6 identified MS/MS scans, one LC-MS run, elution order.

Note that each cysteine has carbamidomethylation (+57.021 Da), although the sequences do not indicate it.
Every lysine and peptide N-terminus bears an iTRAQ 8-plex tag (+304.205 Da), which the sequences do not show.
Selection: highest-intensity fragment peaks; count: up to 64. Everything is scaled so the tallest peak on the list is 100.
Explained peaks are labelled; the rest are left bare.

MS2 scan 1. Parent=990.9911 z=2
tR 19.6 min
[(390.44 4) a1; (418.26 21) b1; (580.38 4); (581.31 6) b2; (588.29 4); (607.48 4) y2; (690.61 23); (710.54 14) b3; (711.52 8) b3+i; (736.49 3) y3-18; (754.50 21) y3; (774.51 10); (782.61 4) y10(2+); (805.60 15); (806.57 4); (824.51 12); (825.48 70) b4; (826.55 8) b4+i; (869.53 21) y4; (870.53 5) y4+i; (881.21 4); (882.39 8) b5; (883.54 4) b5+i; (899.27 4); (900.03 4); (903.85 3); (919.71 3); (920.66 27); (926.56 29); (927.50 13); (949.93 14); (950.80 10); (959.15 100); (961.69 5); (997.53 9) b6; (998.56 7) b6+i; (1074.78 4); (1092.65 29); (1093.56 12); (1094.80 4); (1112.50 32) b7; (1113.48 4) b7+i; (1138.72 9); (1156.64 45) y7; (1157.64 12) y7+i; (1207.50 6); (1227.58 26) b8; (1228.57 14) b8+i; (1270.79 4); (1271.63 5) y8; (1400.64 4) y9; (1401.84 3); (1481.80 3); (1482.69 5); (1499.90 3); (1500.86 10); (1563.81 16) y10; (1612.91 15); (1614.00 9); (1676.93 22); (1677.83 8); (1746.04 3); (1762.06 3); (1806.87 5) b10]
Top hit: IYEDGDDDM[Oxidation]KR
ID confidence: very high, 99%

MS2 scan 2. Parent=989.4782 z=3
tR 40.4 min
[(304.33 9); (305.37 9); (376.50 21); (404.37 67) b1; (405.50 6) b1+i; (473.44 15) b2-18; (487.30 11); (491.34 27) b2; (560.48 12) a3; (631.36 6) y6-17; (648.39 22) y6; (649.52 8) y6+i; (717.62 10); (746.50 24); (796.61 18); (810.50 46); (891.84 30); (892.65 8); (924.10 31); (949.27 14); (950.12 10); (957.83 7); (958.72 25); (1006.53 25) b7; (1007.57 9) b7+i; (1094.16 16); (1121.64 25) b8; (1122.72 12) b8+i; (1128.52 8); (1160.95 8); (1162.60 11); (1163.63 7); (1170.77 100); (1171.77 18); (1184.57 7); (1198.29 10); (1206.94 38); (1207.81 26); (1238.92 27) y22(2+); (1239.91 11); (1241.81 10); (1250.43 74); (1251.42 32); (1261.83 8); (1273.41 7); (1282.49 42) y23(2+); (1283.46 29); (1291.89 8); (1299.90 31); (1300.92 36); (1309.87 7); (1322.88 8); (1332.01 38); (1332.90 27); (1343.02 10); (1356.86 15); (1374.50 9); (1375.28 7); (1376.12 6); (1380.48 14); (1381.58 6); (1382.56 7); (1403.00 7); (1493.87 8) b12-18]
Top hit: VSPESSDDTSTTIVYRM[Oxidation]ESLGERS
ID confidence: high, 90%

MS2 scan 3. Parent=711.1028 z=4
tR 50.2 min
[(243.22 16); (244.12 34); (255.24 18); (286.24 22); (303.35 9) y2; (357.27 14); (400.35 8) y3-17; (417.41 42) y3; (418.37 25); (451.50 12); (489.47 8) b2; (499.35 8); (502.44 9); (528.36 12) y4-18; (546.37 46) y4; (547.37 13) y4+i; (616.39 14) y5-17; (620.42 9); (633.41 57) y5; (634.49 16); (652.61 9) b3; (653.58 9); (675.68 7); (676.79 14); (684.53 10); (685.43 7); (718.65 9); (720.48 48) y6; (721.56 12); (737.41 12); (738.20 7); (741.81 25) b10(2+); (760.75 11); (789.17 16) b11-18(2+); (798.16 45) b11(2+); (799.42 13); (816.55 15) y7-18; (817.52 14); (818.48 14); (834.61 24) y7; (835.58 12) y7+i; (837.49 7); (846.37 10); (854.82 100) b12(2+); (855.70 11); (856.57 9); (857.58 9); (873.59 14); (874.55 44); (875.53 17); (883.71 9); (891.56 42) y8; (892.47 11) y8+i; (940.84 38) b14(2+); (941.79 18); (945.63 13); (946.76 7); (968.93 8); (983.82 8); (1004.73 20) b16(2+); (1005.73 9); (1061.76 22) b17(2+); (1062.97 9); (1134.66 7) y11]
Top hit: IAYSDEVRNELLGDAGNSSENQR
ID confidence: very high, 99%

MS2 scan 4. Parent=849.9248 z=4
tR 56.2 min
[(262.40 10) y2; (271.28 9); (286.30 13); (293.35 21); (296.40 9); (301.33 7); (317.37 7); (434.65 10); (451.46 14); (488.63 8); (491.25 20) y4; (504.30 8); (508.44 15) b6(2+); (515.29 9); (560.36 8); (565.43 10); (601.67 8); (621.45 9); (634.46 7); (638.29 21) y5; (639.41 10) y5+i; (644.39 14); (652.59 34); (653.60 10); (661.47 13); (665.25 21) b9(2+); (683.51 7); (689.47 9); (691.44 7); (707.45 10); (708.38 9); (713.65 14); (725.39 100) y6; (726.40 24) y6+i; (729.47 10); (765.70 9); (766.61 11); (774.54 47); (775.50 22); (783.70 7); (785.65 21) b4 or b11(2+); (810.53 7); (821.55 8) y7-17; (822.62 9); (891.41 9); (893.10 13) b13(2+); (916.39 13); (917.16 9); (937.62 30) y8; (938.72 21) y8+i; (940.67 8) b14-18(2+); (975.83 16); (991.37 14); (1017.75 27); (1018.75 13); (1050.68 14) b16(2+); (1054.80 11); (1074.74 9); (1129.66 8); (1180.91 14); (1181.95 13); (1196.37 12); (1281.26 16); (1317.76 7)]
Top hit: TLHETELAELQSQISDTCVVLSM[Oxidation]DNSR
ID confidence: high, 90%

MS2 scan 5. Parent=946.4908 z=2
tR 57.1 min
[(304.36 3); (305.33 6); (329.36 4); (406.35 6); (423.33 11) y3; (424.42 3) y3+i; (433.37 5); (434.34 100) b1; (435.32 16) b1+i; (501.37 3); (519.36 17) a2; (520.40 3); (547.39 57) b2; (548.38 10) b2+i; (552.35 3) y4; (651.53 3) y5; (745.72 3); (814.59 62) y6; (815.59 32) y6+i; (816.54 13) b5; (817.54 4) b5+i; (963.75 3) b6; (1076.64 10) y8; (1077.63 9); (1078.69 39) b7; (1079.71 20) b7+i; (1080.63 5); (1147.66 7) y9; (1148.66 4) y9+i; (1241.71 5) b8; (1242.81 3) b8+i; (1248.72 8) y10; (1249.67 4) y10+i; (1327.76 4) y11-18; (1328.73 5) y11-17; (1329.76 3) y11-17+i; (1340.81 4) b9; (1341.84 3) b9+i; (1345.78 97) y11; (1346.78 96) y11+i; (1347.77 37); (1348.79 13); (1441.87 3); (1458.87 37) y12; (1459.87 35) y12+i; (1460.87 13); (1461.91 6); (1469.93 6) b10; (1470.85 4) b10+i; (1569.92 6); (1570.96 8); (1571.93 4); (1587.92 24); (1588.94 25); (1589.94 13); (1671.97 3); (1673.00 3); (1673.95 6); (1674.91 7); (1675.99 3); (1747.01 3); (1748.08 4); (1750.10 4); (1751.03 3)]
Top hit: ELPTAFDYVEFTR
ID confidence: very high, 99%

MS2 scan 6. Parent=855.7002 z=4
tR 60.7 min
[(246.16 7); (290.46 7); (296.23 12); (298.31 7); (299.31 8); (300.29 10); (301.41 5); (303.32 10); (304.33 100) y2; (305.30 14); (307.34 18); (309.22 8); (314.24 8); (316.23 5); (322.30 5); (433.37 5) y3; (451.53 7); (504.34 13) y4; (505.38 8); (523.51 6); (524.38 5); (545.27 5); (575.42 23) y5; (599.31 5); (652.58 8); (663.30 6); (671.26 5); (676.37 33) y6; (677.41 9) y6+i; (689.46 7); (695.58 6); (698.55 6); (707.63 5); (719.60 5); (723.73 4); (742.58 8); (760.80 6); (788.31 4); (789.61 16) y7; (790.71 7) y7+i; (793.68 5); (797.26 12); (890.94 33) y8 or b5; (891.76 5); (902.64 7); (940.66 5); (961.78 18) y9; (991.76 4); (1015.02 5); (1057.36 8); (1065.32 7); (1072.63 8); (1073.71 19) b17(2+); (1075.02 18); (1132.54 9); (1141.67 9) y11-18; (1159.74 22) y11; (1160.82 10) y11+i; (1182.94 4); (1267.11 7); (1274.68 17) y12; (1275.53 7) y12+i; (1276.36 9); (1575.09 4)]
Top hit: TTLNRIQESLIDLEGSADPTATLTAAEER
ID confidence: high, 90%

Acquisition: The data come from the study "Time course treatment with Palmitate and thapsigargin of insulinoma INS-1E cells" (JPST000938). Organism of origin: Rattus rattus. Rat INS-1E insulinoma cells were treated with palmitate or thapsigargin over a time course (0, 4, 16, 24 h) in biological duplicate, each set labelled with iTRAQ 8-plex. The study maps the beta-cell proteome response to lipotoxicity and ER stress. Sample conditions: material: INS-1E insulinoma cells; strain: INS-1E. Proteolysis was carried out with trypsin. The instrument in this experiment was LTQ Orbitrap Velos; ions were fragmented by CID. Expect fragment mass errors of up to 0.5 m/z.